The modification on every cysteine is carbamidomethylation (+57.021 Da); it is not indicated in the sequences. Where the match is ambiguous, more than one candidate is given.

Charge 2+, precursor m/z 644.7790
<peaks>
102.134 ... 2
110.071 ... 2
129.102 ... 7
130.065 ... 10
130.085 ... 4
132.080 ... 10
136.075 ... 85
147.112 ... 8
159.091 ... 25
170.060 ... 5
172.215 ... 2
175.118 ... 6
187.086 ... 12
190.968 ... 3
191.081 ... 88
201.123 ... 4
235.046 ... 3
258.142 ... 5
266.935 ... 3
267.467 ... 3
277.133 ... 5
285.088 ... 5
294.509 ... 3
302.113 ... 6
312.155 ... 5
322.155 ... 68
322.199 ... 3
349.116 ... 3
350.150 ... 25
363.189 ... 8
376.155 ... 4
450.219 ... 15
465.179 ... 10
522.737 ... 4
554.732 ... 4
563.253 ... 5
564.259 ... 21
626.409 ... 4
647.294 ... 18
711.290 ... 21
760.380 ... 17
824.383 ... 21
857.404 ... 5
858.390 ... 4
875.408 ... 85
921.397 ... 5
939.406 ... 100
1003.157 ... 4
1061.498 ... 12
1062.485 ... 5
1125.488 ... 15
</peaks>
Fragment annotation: 147.112 y1 +K, 363.189 y3 +SE, 450.219 y4 +S, 564.259 y5 +N, 711.290 y6 +M[+15.9949], 824.383 y7 +L, 939.406 y8 +D, 1125.488 y9 +W, 563.253 y9 2+, 350.150 b2 +YW, 465.179 b3 +D, 129.102 y1-H2O, 130.085 y1-NH3, 258.142 y2-H2O, 760.380 y7-CH4SO, 875.408 y8-CH4SO, 921.397 y8-H2O, 554.732 y9-NH3 2+, 322.155 a2, 302.113 int(WD), 349.116 int(M[+15.9949]NS), 376.155 int(DLM[+15.9949]), 136.075 immonium Y, 159.091 immonium W
Suggested sequence: YWDLM[+15.9949]NSSEK
Match probability: 50%
Alternatives: YWDIM[+15.9949]NSSEK (50%)
The sequence fits with Ile and with Leu.
Observed mass: 1287.543 Da

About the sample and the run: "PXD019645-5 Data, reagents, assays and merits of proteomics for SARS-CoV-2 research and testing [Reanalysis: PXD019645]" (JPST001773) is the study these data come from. The sample was digested using trypsin. The instrument in this experiment was Orbitrap Fusion Lumos.